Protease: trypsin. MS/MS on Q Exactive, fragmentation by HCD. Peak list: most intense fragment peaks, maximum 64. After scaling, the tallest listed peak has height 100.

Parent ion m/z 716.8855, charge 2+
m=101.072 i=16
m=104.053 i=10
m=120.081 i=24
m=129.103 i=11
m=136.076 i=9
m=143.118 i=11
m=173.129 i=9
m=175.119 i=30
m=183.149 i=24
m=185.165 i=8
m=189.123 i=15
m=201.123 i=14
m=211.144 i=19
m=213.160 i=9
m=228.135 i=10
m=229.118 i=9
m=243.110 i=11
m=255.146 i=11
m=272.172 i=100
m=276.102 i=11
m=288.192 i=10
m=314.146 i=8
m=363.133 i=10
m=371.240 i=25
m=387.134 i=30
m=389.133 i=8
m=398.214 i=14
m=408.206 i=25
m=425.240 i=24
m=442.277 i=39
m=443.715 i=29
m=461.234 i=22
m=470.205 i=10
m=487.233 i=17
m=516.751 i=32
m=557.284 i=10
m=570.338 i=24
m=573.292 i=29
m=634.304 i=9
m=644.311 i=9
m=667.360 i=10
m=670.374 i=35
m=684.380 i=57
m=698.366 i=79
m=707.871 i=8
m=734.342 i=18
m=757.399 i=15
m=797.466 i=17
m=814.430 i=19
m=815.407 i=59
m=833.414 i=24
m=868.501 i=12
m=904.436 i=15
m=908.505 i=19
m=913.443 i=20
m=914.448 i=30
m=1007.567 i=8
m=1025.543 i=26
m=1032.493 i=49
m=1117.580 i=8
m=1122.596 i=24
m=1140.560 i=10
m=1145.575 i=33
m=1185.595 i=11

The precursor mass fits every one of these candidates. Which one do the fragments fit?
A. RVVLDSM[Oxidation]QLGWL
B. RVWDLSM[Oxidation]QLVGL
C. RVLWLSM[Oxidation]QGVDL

B, namely RVWDLSM[Oxidation]QLVGL. Totals of matched b and y ions: 0 for A, 10 for B and 0 for C.

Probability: 0.99
Annotated peaks: [(189.123, "y(2)"), (288.192, "y(3)"), (557.284, "b(4)"), (670.374, "b(5)"), (757.399, "b(6)"), (904.436, "b(7)"), (1032.493, "b(8)"), (516.751, "b(8)++"), (1145.575, "b(9)"), (573.292, "b(9)++"), (443.715, "b(7)-H2O++"), (1117.580, "a(9)"), (363.133, "int SM[Oxidation]Q"), (101.072, "imm. Q"), (104.053, "imm. M")]